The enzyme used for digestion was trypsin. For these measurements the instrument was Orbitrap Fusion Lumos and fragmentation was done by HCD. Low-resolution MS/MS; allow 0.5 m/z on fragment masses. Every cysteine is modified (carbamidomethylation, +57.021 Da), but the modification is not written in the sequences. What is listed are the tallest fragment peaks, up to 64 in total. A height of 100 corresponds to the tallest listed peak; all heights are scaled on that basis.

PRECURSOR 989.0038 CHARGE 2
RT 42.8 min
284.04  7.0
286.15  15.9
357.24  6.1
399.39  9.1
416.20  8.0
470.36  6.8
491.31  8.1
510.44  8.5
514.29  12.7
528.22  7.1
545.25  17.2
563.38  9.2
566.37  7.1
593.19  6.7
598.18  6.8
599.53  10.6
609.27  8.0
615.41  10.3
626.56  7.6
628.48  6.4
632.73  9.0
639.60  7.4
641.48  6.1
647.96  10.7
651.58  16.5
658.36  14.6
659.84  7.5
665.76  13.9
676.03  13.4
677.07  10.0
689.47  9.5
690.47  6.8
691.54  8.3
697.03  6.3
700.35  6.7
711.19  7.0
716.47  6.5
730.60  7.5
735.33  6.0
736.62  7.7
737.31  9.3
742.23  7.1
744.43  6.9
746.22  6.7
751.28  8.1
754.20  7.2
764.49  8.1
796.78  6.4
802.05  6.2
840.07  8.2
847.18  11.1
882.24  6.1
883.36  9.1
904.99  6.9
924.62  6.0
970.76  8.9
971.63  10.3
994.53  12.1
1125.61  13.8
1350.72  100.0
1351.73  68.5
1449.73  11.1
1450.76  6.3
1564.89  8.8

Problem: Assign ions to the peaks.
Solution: y5 at 651.58; y6 at 764.49; y8 at 994.53; y9 at 1125.61; y11 at 1350.72; y11 2+ at 676.03; y12 at 1449.73; y13 at 1564.89; y16 2+ at 924.62; b5 at 528.22; y12-H2O 2+ at 716.47; b5-H2O at 510.44; b6-H2O at 609.27; y9 2+ or y4-NH3 at 563.38; y11 iso1 at 1351.73; y12 iso1 at 1450.76

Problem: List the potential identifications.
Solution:
- EIGLDVPQMTELAYELR [firm]

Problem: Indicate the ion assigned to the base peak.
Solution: The peak at m/z 1350.72 is assigned to y11, which represents the last 11 residues (PQMTELAYELR), charge 1+.

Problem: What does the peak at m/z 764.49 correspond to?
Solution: The ion at m/z 764.49 is y6, corresponding to the last 6 residues (LAYELR), charge 1+.

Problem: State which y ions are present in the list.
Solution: y5, y6, y8, y9, y11, y12, y13 and y16.